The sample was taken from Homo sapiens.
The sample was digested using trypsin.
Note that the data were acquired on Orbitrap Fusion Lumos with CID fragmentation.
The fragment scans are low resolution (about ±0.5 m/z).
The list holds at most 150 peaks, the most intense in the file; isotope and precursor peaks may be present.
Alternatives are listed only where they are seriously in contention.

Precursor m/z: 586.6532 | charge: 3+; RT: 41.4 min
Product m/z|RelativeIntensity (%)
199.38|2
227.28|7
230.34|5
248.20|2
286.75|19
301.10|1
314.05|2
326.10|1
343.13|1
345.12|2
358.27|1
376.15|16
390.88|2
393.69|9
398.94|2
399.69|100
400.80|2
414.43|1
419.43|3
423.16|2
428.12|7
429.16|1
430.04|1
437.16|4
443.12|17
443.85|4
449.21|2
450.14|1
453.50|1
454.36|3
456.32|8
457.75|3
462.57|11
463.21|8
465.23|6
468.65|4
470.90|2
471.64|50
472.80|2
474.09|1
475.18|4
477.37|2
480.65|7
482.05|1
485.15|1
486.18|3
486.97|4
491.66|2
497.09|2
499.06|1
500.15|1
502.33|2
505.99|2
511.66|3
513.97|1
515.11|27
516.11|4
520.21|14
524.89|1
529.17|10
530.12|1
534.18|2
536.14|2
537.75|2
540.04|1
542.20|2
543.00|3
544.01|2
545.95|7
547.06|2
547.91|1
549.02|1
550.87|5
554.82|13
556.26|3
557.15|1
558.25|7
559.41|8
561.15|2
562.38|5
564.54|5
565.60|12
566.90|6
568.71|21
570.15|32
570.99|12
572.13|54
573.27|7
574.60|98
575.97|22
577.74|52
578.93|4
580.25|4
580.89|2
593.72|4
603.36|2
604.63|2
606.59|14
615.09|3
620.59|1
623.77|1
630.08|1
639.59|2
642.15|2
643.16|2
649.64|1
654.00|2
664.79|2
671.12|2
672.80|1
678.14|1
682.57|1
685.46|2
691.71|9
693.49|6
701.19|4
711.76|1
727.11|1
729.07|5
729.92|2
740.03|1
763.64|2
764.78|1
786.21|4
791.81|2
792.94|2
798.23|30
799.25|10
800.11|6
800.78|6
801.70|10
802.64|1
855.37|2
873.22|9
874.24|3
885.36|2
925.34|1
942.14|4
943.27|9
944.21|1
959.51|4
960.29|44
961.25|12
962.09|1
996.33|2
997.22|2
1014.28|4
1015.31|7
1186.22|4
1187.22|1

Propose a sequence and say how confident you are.
[TMT6plex]-EANANGSSPEPVK[TMT6plex]
Confidence in the match: 99%

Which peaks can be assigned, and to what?
286.75 = y3++, 376.15 = y1, 393.69 = b6++, 399.69 = y5++, 443.12 = y6++, 471.64 = b8-H2O++, 475.18 = y2, 515.11 = y8++, 520.21 = b9-H2O++, 529.17 = b9++, 572.13 = y3 or y9++, 615.09 = b4, 664.79 = y11++, 729.07 = b5, 729.92 = b5 iso1, 786.21 = b6, 798.23 = y5, 799.25 = y5 iso1, 873.22 = b7, 874.24 = b7 iso1, 943.27 = b8-NH3, 944.21 = b8-NH3 iso1, 960.29 = b8, 961.25 = b8 iso1

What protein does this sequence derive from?
MAP7 domain-containing protein 1 (MAP7D1, Q3KQU3), residues 735 to 747.